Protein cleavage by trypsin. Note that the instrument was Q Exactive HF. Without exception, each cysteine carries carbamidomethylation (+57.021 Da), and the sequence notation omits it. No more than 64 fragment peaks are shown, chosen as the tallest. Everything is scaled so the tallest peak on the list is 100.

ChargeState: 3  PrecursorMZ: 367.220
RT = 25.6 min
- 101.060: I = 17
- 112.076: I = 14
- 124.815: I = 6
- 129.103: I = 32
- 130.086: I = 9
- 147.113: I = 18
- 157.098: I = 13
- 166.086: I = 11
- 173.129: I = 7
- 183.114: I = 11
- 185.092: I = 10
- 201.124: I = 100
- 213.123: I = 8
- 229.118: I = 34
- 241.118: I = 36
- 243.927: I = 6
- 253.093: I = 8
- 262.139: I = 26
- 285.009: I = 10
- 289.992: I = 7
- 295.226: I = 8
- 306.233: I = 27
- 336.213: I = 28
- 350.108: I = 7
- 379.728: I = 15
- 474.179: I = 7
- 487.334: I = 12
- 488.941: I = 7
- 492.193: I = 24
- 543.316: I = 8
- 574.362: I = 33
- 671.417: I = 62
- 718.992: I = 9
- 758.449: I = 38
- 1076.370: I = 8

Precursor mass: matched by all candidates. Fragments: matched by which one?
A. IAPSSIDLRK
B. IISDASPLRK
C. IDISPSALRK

Answer: C, IDISPSALRK.

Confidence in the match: confident, 99%
Peak annotations:
  129.103 y1-18
  130.086 y1-17
  147.113 y1
  157.098 int. SP-28
  185.092 int. SP
  201.124 a2
  229.118 b2
  336.213 y6^2
  379.728 y7^2
  487.334 y4
  574.362 y5
  671.417 y6
  758.449 y7